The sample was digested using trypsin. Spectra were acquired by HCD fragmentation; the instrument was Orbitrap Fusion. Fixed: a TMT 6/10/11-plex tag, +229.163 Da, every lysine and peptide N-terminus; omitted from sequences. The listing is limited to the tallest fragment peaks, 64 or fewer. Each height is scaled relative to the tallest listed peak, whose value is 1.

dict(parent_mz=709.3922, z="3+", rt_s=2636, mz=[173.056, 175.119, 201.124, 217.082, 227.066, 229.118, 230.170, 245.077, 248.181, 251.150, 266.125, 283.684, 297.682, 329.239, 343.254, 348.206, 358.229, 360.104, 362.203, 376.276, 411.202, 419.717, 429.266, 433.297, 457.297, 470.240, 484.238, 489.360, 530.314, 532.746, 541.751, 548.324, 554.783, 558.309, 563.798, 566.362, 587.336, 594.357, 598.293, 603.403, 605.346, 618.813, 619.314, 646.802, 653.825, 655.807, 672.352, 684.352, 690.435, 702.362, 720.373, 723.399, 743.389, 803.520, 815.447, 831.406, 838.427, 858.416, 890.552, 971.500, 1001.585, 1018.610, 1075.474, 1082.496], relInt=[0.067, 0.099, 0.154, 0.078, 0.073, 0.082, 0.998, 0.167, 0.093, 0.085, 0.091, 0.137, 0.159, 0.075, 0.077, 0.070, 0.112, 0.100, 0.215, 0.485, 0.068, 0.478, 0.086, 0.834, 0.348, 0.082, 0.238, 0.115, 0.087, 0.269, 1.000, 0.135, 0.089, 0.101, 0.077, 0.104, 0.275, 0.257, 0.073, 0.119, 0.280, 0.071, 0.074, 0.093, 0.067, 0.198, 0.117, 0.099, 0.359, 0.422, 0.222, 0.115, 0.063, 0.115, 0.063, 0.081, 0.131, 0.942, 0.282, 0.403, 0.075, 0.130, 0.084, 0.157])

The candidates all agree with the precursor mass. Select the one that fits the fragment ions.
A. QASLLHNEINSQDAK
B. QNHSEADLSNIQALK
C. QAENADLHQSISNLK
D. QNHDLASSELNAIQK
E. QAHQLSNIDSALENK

The answer is C. b and y ions matched to peaks: 3 for A, 3 for B, 16 for C, 2 for D and 3 for E.

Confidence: 99%
Fragment ions:
mz,ion
230.170,whole tag
858.416,b6+
376.276,y1+
971.500,b7+
690.435,y4+
890.552,y6+
1018.610,y7+
603.403,y3+
672.352,b4+
489.360,y2+
803.520,y5+
358.229,b1+
558.309,b3+
554.783,b8++
530.314,a3+
429.266,b2+
1001.585,y7-NH3+
619.314,b9++ M+1
618.813,b9++
743.389,b5+